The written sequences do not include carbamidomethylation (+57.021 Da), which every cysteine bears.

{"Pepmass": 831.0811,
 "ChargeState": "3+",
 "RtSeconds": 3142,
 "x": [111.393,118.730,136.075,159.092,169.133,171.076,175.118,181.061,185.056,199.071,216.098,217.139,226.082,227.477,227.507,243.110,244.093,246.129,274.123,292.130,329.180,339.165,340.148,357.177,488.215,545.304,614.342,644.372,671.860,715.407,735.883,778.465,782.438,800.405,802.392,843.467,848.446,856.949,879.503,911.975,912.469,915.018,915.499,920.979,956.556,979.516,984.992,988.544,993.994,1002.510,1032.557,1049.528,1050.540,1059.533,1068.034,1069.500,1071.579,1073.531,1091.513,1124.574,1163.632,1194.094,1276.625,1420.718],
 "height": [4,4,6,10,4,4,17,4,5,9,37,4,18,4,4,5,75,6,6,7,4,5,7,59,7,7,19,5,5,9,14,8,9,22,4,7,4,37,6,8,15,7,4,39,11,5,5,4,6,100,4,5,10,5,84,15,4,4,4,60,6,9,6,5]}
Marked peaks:
  175.12 y1 +R
  545.30 y4 +LQE
  644.37 y5 +V
  715.41 y6 +A
  843.47 y7 +Q
  956.56 y8 +L
  1071.58 y9 +D
  614.34 y10(2+) +R
  671.86 y11(2+) +D
  735.88 y12(2+) +Q
  800.41 y13(2+) +E
  856.95 y14(2+) +L
  920.98 y15(2+) +Q
  1002.51 y16(2+) +Y
  1068.03 y17(2+) +M
  1124.57 y18(2+) +L
  244.09 b2 +NE
  357.18 b3 +L
  488.22 b4 +M
  848.45 y14-17(2+)
  911.98 y15-18(2+)
  912.47 y15-17(2+)
  993.99 y16-17(2+)
  226.08 b2-18
  339.17 b3-18
  340.15 b3-17
  216.10 a2
  329.18 a3
  292.13 int(YQ)
  136.08 immonium Y
Sequence: NELMYQLEQDRDLQAVLQER
P(correct): 99%
PTMs: none | Molecular formula: C105H171N31O37S | Error: +1.7 ppm | Matched intensity: 78% | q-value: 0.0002 | Organism: Bos taurus | Observed mass: 2490.221 Da

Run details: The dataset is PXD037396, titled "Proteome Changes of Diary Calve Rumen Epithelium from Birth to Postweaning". Material from Bos taurus was analysed. The sample: strain: Holstein; material: rumen epithelium. enzyme=trypsin. Recorded with HCD fragmentation (instrument: Q Exactive HF).